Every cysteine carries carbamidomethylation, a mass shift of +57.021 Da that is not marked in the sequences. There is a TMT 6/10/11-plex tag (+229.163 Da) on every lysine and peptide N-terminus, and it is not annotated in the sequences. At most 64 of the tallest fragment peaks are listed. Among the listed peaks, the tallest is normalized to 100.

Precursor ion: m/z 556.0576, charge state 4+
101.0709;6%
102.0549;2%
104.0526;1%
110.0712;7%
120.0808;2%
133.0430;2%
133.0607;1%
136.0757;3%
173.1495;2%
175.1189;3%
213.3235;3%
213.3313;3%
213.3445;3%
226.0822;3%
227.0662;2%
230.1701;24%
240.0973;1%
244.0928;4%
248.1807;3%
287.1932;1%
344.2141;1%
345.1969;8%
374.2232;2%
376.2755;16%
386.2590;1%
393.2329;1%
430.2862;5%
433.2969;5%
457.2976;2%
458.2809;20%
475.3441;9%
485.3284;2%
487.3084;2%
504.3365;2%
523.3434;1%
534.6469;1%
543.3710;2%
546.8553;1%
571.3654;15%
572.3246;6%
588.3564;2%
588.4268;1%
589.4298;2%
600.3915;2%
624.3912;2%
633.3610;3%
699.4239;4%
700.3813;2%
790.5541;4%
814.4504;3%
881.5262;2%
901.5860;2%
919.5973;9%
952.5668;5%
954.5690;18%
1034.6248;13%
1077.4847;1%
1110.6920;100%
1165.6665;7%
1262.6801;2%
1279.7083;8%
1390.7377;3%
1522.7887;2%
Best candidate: DLIQDQNMDEKGK
Est. probability: 99%
Mods: only the fixed ones
Monoisotopic mass: 2220.2029 Da
Precursor error: -0.7 ppm
Intensity explained: 43%
Backbone bonds with an ion: 12 of 12
Protein match: Pinin (PNN, Q9H307)
Species: Homo sapiens
Observed mass: 2220.201 Da
Residues whose order the peaks leave open: none
Assignments: 376.2755 y1, 433.2969 y2, 790.5541 y3, 919.5973 y4, 1034.6248 y5, 1165.6665 y6, 1279.7083 y7, 1522.7887 y9, 345.1969 b1, 458.2809 b2, 571.3654 b3, 699.4239 b4, 814.4504 b5, 901.5860 y4-H2O, 1262.6801 y7-NH3, 1390.7377 y8-NH3, 430.2862 a2, 543.3710 a3, 101.0709 Imm-Q, 102.0549 Imm-E, 104.0526 Imm-M, 230.1701 tag ion

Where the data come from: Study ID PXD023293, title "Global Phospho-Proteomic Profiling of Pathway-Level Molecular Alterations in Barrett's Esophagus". The sample was taken from Homo sapiens. Sample details: material: esophageal biopsy; multiplexed: Barrett's esophagus, paired adjacent normal and non-Barrett's control biopsies. Enzyme used for proteolysis: trypsin. Acquisition instrument: Q Exactive HF-X. The peak lists were processed by MaxQuant, which moves fragments of known charge to their 1+ m/z.